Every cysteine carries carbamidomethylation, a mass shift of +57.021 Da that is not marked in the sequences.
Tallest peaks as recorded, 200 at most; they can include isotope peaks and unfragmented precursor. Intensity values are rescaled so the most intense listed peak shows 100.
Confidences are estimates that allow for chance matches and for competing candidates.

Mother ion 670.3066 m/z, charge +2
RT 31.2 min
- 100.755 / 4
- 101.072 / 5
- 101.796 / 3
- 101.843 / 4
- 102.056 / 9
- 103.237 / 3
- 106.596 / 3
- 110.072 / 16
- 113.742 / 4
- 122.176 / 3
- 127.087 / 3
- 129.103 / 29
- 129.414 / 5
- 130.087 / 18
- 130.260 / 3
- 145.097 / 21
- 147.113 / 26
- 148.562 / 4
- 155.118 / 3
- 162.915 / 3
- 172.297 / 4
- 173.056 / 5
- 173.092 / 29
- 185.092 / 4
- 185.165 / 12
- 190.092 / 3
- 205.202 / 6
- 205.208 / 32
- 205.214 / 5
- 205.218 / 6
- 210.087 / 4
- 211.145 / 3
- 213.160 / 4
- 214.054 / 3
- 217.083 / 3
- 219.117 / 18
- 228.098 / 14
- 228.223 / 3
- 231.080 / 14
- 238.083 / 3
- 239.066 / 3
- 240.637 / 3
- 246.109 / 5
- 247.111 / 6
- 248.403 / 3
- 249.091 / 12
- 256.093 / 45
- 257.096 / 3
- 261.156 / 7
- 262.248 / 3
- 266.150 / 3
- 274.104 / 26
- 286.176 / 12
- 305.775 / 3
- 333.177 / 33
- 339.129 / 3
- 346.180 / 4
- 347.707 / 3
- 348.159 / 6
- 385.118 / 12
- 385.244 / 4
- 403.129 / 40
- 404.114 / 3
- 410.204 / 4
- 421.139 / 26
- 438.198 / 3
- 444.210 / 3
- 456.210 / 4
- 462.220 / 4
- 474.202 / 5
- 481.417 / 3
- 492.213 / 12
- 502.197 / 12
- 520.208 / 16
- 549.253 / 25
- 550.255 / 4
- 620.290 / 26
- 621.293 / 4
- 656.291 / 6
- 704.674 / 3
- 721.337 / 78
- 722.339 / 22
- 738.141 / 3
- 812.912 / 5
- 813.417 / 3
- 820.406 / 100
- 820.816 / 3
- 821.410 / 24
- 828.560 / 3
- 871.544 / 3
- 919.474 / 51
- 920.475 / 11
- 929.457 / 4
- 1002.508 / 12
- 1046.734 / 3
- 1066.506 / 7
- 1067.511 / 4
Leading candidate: DGTM(ox)VVTASEGEK
Probability correct: 99%
PTMs: oxidation on M4
Precursor mass error: +1.0 ppm
Backbone bonds with an ion: 10 of 12
Precursor neutral mass: 1338.599 Da
Fragment assignments: imm E 102.056; y1-H2O 129.103; y1-NH3 130.087; TA-CO internal 145.097; y1 147.113; b2 173.056; TA internal 173.092; SE internal 217.083; M(ox)V-CO internal 219.117; TM(ox)-H2O internal 231.080; a3 246.109; M(ox)V internal 247.111; TM(ox) internal 249.091; b3-H2O 256.093; b3-H2O iso1 257.096; b3 274.104; y3 333.177; M(ox)VV internal 346.180; TM(ox)V internal 348.159; b4-H2O 403.129; b4 421.139; y4-H2O 444.210; b5-CH4SO 456.210; y4 462.220; a5 492.213; b5-H2O 502.197; b5 520.208; y5 549.253; y5 iso1 550.255; y6 620.290; y6 iso1 621.293; y7 721.337; y7 iso1 722.339; y8 820.406; y8 iso1 821.410; y9 919.474; y9 iso1 920.475; y10-CH4SO 1002.508; y10 1066.506; y10 iso1 1067.511

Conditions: Proteins were digested with trypsin. Data acquired on Q Exactive.